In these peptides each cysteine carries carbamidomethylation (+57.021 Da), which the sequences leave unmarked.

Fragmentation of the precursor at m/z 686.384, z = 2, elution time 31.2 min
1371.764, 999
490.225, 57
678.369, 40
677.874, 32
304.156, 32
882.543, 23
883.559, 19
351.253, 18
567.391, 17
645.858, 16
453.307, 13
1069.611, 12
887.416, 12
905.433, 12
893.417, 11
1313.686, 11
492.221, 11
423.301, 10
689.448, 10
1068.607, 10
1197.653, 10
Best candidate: RLVVVSLDGEER
Match confidence: highly likely
Elemental formula: C58H102N18O20
Calculated mass: 1370.7518 Da
Bonds covered: 4 of 11
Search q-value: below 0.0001
Source protein: Uncharacterized protein CC_0952 (CC_0952, Q45979)
Position in protein: 60-71
Protein's organism: Caulobacter vibrioides
Observed mass: 1370.753 Da
Residues the ladder does not order: R1-V5, S6-D8, G9-E10
Matched peaks: {"304.156": "y2", "490.225": "y4", "567.391": "b5", "882.543": "b8", "1068.607": "b10", "1197.653": "b11", "887.416": "y8-NH3", "351.253": "b3-H2O", "677.874": "p-NH3²⁺", "1371.764": "p", "678.369": "p-NH3²⁺ 13C", "1069.611": "b10 13C"}

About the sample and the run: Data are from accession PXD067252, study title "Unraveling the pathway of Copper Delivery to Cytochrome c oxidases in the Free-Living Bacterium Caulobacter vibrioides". The specimen is from Caulobacter vibrioides NA1000. The sample: strain: NA1000; material: whole cells. Proteolysis was carried out with trypsin. Instrument: timsTOF Pro.